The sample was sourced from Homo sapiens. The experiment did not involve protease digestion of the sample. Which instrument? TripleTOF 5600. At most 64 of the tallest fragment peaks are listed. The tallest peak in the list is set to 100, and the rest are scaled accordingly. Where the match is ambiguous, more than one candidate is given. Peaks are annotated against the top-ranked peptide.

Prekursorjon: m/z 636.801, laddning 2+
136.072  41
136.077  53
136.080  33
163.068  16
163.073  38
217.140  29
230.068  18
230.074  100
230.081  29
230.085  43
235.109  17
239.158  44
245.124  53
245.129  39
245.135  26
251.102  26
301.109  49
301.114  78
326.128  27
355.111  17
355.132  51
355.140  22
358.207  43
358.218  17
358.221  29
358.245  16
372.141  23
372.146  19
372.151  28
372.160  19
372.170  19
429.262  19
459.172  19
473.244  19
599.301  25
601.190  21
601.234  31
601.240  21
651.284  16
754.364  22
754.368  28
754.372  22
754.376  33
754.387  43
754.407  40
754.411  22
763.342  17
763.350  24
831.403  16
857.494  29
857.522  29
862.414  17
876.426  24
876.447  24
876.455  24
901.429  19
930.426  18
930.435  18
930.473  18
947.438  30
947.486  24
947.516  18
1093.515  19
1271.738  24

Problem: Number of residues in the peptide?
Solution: 12 residues in total.

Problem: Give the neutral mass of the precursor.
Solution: 1271.587 Da, found by subtracting 1.00728 from the m/z and multiplying the difference by 2.

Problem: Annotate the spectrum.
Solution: 163.073 -> y2+ +SG, 326.128 -> y3+ +Y, 754.376 -> y7+, 901.429 -> y8+ +F, 230.074 -> b2+ +DN, 301.114 -> b3+ +A, 372.151 -> b4+ +A, 763.342 -> b7+ +FPF, 876.426 -> b8+ +L, 947.486 -> b9+ +A, 355.132 -> b4-NH3+, 930.435 -> b9-NH3+, 1093.515 -> b10-NH3+, 358.207 -> internal PFL, 136.077 -> immonium Y

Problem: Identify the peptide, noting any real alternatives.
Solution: DNAAFPFLAYSG
Estimated confidence: confident

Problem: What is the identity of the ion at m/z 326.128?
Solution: The peak at m/z 326.128 comes from y3+, that is, the last 3 residues (YSG), charge 1+.

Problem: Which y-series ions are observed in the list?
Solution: y2, y3, y7 and y8.